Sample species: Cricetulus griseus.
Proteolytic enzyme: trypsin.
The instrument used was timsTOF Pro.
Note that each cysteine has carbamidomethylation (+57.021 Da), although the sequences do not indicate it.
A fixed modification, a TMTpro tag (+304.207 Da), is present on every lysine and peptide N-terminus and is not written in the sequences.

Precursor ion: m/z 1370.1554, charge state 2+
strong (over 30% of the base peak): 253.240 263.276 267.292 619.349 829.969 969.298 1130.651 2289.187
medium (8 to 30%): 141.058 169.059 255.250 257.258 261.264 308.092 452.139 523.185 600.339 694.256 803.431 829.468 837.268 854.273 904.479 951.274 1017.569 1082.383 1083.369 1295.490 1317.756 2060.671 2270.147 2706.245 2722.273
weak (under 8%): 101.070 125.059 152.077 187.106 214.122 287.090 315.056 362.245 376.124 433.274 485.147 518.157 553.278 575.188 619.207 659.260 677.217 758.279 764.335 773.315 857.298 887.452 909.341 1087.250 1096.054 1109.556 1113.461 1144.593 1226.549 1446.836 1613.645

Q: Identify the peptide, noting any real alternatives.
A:
- GAWPSTLLSVQNVIDCGNAGSCE, secure, 99%

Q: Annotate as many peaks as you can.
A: imm(Q) 101.070, int SV 187.106, y2 308.092, int AGSC 376.124, b2 433.274, y4 452.139, y5 523.185, y6-H2O 619.207, b3 619.349, y7-NH3 677.217, y7 694.256, b5 803.431, y8 854.273, b6 904.479, y9 969.298, b7 1017.569, y10 1082.383, b8 1130.651, y12 1295.490, b19-H2O 2270.147

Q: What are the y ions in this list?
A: y2, y4, y5, y7, y8, y9, y10 and y12.

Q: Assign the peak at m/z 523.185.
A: m/z 523.185 = y5; the last 5 residues (AGSCE), charge 1+.

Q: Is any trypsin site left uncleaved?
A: No missed sites.

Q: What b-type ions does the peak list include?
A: b2, b3, b5, b6, b7 and b8.